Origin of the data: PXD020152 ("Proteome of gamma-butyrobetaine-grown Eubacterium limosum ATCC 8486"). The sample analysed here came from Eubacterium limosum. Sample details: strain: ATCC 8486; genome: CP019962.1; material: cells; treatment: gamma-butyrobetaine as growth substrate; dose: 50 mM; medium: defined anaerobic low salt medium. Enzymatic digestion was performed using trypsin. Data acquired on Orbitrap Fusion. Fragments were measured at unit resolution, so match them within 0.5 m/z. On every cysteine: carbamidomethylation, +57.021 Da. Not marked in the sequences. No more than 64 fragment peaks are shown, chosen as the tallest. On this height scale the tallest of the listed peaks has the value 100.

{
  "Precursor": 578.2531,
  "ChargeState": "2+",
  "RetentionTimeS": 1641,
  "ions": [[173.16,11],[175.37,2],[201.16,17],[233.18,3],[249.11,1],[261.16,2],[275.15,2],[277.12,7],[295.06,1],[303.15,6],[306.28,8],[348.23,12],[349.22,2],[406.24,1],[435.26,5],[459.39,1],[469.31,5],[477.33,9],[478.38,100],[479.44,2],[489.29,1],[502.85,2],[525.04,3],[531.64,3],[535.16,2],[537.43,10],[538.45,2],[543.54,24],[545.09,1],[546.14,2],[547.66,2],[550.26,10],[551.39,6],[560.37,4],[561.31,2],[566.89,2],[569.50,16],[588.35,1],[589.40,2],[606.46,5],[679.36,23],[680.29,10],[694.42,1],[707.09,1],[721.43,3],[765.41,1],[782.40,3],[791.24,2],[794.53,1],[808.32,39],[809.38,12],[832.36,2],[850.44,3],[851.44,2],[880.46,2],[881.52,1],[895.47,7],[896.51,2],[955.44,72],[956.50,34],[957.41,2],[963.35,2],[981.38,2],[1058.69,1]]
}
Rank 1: SLFEEDEMR (0.99)
Monoisotopic mass: 1154.4914 Da
Explained intensity: 76%
Precursor neutral mass: 1154.492 Da
Order not shown by the fragments: S1-L2
Fragment assignments: 173.16 = a2; 201.16 = b2; 306.28 = y2; 348.23 = b3; 435.26 = y3; 469.31 = y7-H2O^2; 477.33 = b4; 478.38 = y7^2; 550.26 = y4; 569.50 = p-H2O^2; 606.46 = b5; 679.36 = y5; 680.29 = y5+i; 721.43 = b6; 808.32 = y6; 809.38 = y6+i; 850.44 = b7; 851.44 = b7+i; 955.44 = y7; 956.50 = y7+i; 981.38 = b8